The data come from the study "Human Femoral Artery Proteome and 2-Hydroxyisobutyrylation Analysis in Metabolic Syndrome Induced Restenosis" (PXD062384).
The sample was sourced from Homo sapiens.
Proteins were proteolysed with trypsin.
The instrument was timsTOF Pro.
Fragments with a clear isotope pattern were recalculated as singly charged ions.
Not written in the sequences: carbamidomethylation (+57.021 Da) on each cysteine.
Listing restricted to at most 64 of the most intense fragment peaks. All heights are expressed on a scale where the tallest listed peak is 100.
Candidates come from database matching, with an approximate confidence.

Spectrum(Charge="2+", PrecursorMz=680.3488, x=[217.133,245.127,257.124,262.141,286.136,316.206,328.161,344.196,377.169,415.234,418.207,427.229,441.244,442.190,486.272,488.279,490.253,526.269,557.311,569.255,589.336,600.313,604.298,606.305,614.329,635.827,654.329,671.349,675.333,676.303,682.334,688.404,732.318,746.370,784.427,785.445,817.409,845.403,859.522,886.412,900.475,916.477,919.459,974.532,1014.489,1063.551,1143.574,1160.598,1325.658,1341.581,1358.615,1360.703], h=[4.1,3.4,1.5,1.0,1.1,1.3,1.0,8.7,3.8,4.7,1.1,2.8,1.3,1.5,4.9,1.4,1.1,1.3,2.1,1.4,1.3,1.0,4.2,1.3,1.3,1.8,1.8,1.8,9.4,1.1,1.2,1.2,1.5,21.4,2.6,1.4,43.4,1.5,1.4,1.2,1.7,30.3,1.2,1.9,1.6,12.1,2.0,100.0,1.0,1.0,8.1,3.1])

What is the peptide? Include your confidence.
AQPFVAAANIDDK, 99%

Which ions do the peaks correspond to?
| m/z | ion |
|---|---|
| 217.133 | int. PF-CO |
| 245.127 | int. PF |
| 257.124 | int. AAN |
| 262.141 | y2 |
| 328.161 | int. AAAN |
| 344.196 | int. PFV |
| 377.169 | y3 |
| 415.234 | int. PFVA |
| 486.272 | int. PFVAA |
| 490.253 | y4 |
| 526.269 | b5-NH3 |
| 557.311 | int. PFVAAA |
| 604.298 | y5 |
| 614.329 | b6 |
| 635.827 | y12-H2O(2+) |
| 671.349 | prec-H2O(2+) |
| 675.333 | y6 |
| 746.370 | y7 |
| 817.409 | y8 |
| 916.477 | y9 |
| 1063.551 | y10 |
| 1143.574 | y11-NH3 |
| 1160.598 | y11 |

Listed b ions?
b6.